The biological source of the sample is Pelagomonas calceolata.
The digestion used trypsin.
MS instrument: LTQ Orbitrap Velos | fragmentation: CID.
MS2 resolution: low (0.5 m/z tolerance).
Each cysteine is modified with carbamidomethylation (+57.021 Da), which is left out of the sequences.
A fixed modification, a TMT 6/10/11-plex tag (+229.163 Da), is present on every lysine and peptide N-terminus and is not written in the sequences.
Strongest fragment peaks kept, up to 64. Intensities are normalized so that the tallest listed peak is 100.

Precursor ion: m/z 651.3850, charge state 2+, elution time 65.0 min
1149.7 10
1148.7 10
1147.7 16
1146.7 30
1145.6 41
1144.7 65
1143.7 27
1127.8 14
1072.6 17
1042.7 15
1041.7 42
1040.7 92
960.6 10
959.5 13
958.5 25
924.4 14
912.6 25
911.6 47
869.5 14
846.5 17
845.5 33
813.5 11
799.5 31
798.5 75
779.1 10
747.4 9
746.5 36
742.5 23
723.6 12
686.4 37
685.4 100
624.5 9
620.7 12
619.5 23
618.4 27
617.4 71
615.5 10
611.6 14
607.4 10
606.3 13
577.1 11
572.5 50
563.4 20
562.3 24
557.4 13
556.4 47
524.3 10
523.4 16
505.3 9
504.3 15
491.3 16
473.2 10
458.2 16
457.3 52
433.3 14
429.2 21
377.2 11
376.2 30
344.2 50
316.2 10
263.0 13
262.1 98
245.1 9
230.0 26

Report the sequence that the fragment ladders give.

At charge 2+, a precursor m/z of 651.3850 gives a neutral mass of 1300.755 Da.

y series, reading in from the C-terminus, initial value water plus a proton (19.018):
y2 262.1: +243.1 = tentatively D + Q, or E + N, or G + W, or R + S, order unknown
y4 504.3: +242.2 = tentatively E + L/I, or N + Q, order unknown
y5 617.4: +113.1 = L/I
y6 746.5: +129.1 = E
y7 845.5: +99.0 = V
y8 958.5: +113.0 = L/I
Step from the last y ion to MH+: 343.3 = N with the terminal +229.16

b ions read from the N-terminal end; the starting point is a proton (1.007):
b1 344.2: +343.2 = N with the terminal +229.16
b2 457.3: +113.1 = L/I
b3 556.4: +99.1 = V
b4 685.4: +129.0 = E
b5 798.5: +113.1 = L/I
b6 911.6: +113.1 = L/I
b7 1040.7: +129.1 = E
b8 1127.8: +87.1 = S
Delta mass, final b ion to full peptide (MH+ minus water): 156.0 = R

Sequence matched: NLVEILESR (theoretical mass 1300.755 Da). Telling L from I takes more than these masses.

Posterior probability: 0.99
Annotation: 262.1 is y2; 504.3 is y4; 617.4 is y5; 746.5 is y6; 845.5 is y7; 958.5 is y8; 344.2 is b1; 457.3 is b2; 556.4 is b3; 685.4 is b4; 798.5 is b5; 911.6 is b6; 1040.7 is b7; 1127.8 is b8; 316.2 is a1; 429.2 is a2; 458.2 is b2 isotope; 557.4 is b3 isotope; 618.4 is y5 isotope; 686.4 is b4 isotope; 747.4 is y6 isotope; 799.5 is b5 isotope; 846.5 is y7 isotope; 912.6 is b6 isotope; 959.5 is y8 isotope; 1041.7 is b7 isotope